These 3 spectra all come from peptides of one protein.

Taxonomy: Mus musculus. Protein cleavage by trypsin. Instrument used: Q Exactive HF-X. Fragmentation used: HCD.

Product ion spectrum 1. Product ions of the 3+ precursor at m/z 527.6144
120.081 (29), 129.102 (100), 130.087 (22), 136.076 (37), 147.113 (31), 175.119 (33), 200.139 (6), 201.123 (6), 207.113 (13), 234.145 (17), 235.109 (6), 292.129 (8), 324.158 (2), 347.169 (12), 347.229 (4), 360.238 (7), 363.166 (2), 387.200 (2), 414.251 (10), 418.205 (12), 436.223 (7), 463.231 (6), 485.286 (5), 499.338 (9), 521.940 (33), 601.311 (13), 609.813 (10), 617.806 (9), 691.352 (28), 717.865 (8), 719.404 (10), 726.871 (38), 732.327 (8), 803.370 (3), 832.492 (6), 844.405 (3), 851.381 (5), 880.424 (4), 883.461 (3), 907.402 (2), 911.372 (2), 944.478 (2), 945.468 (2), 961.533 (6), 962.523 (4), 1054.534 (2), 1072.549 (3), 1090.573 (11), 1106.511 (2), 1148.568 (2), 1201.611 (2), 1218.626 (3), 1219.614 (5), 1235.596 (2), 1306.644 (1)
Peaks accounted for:
- 147.113: y(1) +K
- 234.145: y(2) +S
- 347.229: y(3) +L
- 719.404: y(6) +SRE
- 832.492: y(7) +L
- 961.533: y(8) +E
- 1090.573: y(9) +E
- 1218.626: y(10) +Q
- 691.352: y(11)^2 +Y
- 726.871: y(12)^2 +A
- 200.139: b(2) +KA
- 617.806: b(10)^2
- 717.865: b(12)^2 +LS
- 129.102: y(1)-H2O
- 130.087: y(1)-NH3
- 1201.611: y(10)-NH3
- 601.311: y(10)-NH3^2
- 732.327: b(6)-NH3
- 521.940: precursor-NH3^3
- 201.123: LS internal
- 207.113: AY-CO internal
- 235.109: AY internal
- 292.129: YQ internal
- 363.166: AYQ internal
- 136.076: imm(Y)
Shortlist: {"KAYQEELSRELSK": "99%"}

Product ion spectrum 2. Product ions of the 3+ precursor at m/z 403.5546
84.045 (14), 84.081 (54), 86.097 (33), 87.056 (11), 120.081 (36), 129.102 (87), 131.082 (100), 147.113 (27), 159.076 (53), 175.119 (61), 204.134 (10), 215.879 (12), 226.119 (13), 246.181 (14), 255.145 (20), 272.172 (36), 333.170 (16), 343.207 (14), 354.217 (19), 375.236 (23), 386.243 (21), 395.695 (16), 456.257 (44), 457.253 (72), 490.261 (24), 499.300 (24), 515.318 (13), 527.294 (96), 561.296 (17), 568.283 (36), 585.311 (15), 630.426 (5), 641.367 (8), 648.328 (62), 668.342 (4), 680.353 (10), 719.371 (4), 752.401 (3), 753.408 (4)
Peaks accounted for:
- 175.119: y(1) +R
- 272.172: y(2) +P
- 343.207: y(3) +A
- 457.253: y(4) +N
- 585.311: y(5) +Q
- 753.408: y(7) +AP
- 456.257: b(4)
- 527.294: b(5) +A
- 752.401: b(7) +PQ
- 255.145: y(2)-NH3
- 568.283: y(5)-NH3
- 333.170: y(6)-NH3^2
- 499.300: a(5)
- 84.045: imm(E-H2O)
- 86.097: imm(L/I)
- 87.056: imm(N)
Shortlist: {"LRGEAPQNAPR": "99%"}
Probable co-eluting peptide: SASADLSR/2 at m/z 403.70, with b(2) 159.076, y(3) 375.236, y(4) 490.261, y(5) 561.296, y(6) 648.328, y(7) 719.371

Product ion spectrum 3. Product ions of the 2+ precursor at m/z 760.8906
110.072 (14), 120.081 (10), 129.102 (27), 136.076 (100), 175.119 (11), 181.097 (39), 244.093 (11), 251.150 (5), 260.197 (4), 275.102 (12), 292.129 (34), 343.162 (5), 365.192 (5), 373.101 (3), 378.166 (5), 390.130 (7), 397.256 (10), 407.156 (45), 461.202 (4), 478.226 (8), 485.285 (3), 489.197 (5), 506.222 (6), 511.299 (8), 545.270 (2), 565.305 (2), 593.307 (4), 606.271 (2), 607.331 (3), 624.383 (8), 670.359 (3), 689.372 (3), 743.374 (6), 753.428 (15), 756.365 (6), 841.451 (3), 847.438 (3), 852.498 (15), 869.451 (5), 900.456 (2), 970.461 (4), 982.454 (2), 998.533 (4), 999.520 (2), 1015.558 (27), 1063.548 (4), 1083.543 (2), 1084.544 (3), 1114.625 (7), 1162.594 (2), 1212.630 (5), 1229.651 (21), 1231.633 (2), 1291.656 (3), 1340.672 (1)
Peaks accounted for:
- 260.197: y(2) +IK
- 397.256: y(3) +H
- 511.299: y(4) +N
- 624.383: y(5) +L
- 753.428: y(6) +E
- 852.498: y(7) +V
- 1015.558: y(8) +Y
- 1114.625: y(9) +V
- 1229.651: y(10) +D
- 292.129: b(2) +YQ
- 407.156: b(3) +D
- 506.222: b(4) +V
- 129.102: y(1)-H2O
- 998.533: y(8)-NH3
- 1212.630: y(10)-NH3
- 670.359: y(11)-H2O^2
- 275.102: b(2)-NH3
- 390.130: b(3)-NH3
- 489.197: b(4)-NH3
- 244.093: QD internal
- 251.150: HI internal
- 343.162: QDV internal
- 365.192: LNH internal
- 378.166: DVY internal
- 110.072: imm(H)
- 136.076: imm(Y)
Shortlist: {"YQDVYVELNHIK": "99%"}

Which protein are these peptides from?
TRIO and F-actin-binding protein (Triobp, Q99KW3).